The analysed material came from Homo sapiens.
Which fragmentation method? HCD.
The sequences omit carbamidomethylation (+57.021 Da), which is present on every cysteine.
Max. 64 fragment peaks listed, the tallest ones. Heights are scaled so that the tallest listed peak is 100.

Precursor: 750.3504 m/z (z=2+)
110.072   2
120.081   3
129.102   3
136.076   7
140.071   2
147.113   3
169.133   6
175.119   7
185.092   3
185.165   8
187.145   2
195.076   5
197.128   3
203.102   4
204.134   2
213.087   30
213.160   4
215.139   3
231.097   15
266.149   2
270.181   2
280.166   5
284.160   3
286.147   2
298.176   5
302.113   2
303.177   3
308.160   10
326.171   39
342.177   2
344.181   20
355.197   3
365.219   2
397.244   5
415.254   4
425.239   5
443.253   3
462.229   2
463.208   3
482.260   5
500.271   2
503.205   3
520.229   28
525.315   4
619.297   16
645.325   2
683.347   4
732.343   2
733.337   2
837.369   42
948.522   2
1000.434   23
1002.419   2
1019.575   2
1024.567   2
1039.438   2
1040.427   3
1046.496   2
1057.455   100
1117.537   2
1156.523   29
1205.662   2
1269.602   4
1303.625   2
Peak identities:
y1 +R 175.12
y2 +Q 303.18
y3 +C 463.21
y4 +G 520.23
y5 +V 619.30
y7 +SM 837.37
y8 +Y 1000.43
y9 +G 1057.46
y10 +V 1156.52
y11 +L 1269.60
b2 +ET 231.10
b3 +L 344.18
b4 +V 443.25
b5 +G 500.27
y2-NH3 286.15
y4-NH3 503.21
y9-H2O 1039.44
y9-NH3 1040.43
b2-H2O 213.09
b3-H2O 326.17
b4-H2O 425.24
b5-H2O 482.26
b6-H2O 645.33
a2 203.10
a4 415.25
internal-LV-CO 185.17
internal-TL-CO 187.15
internal-TL-H2O 197.13
internal-LV 213.16
internal-TL 215.14
internal-LVG 270.18
Y immonium 136.08
Best candidate: ETLVGYSMVGCQR
Confidence in the match: near certain
Modified residues: only the fixed ones; Formula: C62H102N18O21S2; Theoretical neutral mass: 1498.6908 Da; Precursor error: -3.1 ppm; Cleavages seen: 10 of 12; Neutral mass: 1498.686 Da; Residues whose order the peaks leave open: E1-T2, S7-M8